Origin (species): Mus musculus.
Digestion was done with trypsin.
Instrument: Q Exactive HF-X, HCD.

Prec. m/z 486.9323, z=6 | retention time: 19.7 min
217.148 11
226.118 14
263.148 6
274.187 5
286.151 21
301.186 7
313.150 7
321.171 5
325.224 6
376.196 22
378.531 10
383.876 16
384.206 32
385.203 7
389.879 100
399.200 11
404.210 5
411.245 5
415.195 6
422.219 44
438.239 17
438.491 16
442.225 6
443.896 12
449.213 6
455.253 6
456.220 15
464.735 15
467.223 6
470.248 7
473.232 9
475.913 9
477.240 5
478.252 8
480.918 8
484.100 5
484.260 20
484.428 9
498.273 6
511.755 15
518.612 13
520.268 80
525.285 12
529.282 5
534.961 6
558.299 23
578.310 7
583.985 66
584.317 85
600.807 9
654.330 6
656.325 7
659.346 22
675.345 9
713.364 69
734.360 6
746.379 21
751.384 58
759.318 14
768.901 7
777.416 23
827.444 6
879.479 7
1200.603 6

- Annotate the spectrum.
  - y2, 274.187
- y3, 411.245
- y4, 525.285
- y4^2, 263.148
- y5, 654.330
- y6, 751.384
- y6^2, 376.196
- y7, 879.479
- y10, 1200.603
- y10^2, 600.807
- y12^2, 713.364
- y12^3, 475.913
- y13^2, 777.416
- y13^3, 518.612
- y15^3, 583.985
- b2, 286.151
- b3, 415.195
- b6^2, 399.200
- b7^2, 456.220
- b8^2, 520.268
- b9^2, 584.317
- b9^3, 389.879
- b11^3, 455.253
- y6-NH3, 734.360
- y11-NH3^2, 656.325
- y13-NH3^2, 768.901
- b8-NH3^2, 511.755
- int(PQ), 226.118
- int(PQS), 313.150
- int(KPV), 325.224
- int(PQSSFK), 675.345

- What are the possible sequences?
  REERPENKKPVKPQSSFKPENHVR
Confidence in the match: almost certain, 99%
Alternative assignments: none in contention

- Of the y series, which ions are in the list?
  y2, y3, y4, y5, y6, y7, y10, y12, y13 and y15.

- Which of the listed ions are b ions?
  b2, b3, b6, b7, b8, b9 and b11.

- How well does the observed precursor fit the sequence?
  The theoretical m/z is 486.9319, which gives an error of +0.8 ppm.

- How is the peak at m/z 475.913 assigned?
  The peak at m/z 475.913 comes from y12^3, that is, the last 12 residues (PQSSFKPENHVR), charge 3+.